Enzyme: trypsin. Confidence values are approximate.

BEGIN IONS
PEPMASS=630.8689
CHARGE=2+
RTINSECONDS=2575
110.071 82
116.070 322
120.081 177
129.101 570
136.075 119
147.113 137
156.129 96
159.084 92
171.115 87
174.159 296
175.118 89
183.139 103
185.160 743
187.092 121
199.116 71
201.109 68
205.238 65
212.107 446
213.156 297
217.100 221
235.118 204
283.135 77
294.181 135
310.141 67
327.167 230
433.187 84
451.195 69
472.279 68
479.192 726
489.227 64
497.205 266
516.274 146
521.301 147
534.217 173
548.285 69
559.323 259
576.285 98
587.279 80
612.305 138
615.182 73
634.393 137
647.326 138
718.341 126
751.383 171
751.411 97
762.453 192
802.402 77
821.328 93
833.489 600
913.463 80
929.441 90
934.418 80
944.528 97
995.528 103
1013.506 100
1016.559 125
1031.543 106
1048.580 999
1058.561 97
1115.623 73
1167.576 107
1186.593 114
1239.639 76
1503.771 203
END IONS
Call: VLSQAQLNIFK
Certainty: 99%
Lower-ranked matches: none in contention
Modified residues: none | Molecular formula: C58H97N15O16 | Bonds covered: 6 of 10 | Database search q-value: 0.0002 | Precursor neutral mass: 1259.723 Da | Residues the ladder does not order: V1-L2, S3-Q4, L7-I9
Fragment assignments: 1048.58 [y9], 833.49 [y7], 129.10 [y1-H2O], 213.16 [b2], 762.45 [y6], 120.08 [Imm-F], 516.27 [y9-NH3^2], 147.11 [y1], 634.39 [y5], 294.18 [y2], 1031.54 [y9-NH3], 944.53 [y8-NH3]